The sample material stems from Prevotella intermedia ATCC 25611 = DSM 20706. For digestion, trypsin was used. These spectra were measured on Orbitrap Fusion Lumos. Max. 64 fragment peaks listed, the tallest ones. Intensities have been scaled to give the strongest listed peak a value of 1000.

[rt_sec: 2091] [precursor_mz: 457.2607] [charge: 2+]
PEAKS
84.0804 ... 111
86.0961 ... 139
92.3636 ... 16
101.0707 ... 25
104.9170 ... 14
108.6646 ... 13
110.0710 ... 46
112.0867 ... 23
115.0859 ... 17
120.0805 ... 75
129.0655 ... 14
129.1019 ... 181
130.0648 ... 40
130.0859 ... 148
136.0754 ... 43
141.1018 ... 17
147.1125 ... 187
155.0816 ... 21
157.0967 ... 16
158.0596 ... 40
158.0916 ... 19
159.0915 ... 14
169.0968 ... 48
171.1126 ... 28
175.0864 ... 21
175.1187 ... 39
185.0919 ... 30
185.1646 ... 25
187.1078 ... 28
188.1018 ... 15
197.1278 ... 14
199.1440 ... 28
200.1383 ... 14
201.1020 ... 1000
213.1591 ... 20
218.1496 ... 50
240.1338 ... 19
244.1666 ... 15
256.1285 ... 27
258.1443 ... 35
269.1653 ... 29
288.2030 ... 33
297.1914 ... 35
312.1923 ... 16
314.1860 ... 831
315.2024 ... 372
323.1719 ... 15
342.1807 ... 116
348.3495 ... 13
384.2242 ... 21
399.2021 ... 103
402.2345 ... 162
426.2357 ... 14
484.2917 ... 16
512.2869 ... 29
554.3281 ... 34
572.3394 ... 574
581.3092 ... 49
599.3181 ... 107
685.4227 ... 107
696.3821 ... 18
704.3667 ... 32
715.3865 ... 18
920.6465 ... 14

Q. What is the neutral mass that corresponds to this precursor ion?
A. The expression (m/z − 1.00728) × 2 evaluates to 912.507 Da.

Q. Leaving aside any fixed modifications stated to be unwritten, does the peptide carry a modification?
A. Yes, the peptide carries acetylation on the N-terminus.

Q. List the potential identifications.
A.
* [Acetyl]-WLGLSPAK, high

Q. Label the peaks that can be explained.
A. 84.08 -> imm. K-NH3, 86.10 -> imm. L/I, 129.10 -> y1-H2O, 130.09 -> y1-NH3, 141.10 -> int PA-CO, 147.11 -> y1, 157.10 -> int SP-CO, 159.09 -> imm. W, 169.10 -> int PA, 171.11 -> int LG, 185.09 -> int SP, 200.14 -> y2-H2O, 201.10 -> a1, 218.15 -> y2, 240.13 -> int GLS-H2O, 256.13 -> int SPA, 258.14 -> int GLS, 297.19 -> y3-H2O, 314.19 -> a2, 315.20 -> y3, 342.18 -> b2, 384.22 -> y4-H2O, 399.20 -> b3, 402.23 -> y4, 484.29 -> a4, 512.29 -> b4, 554.33 -> y6-H2O, 572.34 -> y6, 581.31 -> b5-H2O, 599.32 -> b5, 685.42 -> y7